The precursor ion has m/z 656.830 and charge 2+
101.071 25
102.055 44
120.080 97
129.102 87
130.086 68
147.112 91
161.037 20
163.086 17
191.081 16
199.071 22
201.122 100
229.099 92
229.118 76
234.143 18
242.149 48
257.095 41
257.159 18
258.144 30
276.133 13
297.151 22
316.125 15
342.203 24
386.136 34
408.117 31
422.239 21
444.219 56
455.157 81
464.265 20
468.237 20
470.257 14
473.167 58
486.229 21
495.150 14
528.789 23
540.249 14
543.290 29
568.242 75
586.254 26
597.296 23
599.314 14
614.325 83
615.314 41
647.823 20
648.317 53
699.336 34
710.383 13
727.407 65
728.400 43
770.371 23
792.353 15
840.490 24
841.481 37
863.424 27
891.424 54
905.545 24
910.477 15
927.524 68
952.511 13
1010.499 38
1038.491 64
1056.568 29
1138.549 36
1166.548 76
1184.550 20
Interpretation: QKESIMQSFSK
Reliability: 0.90
PTMs: none | Formula: C56H93N15O19S | Monoisotopic mass: 1311.6493 Da | Explained intensity: 29% | Cleavages seen: 4 of 10 | Neutral mass: 1311.645 Da | Order not fixed by the main ion series: Q1-K2, E3-Q7, S8-F9
Peaks accounted for:
101.071 25 a1
102.055 44 imm(E)
120.080 97 imm(F)
129.102 87 y1-H2O
130.086 68 y1-NH3
147.112 91 y1
161.037 20 ?
163.086 17 ?
191.081 16 ?
199.071 22 ?
201.122 100 ?
229.099 92 ?
229.118 76 ?
234.143 18 y2
242.149 48 ?
257.095 41 ?
257.159 18 b2
258.144 30 ?
276.133 13 ?
297.151 22 ?
316.125 15 ?
342.203 24 ?
386.136 34 ?
408.117 31 ?
422.239 21 ?
444.219 56 ?
455.157 81 ?
464.265 20 ?
468.237 20 y4
470.257 14 ?
473.167 58 ?
486.229 21 ?
495.150 14 ?
528.789 23 ?
540.249 14 ?
543.290 29 ?
568.242 75 ?
586.254 26 ?
597.296 23 ?
599.314 14 ?
614.325 83 ?
615.314 41 ?
647.823 20 p-H2O 2+
648.317 53 p-NH3 2+
699.336 34 ?
710.383 13 ?
727.407 65 ?
728.400 43 ?
770.371 23 ?
792.353 15 ?
840.490 24 ?
841.481 37 ?
863.424 27 ?
891.424 54 ?
905.545 24 ?
910.477 15 ?
927.524 68 ?
952.511 13 ?
1010.499 38 ?
1038.491 64 y9-H2O
1056.568 29 ?
1138.549 36 a10
1166.548 76 b10
1184.550 20 ?

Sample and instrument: organism=Homo sapiens. Recorded for this sample: material: glioblastoma cell line cells. The data were collected using HCD fragmentation.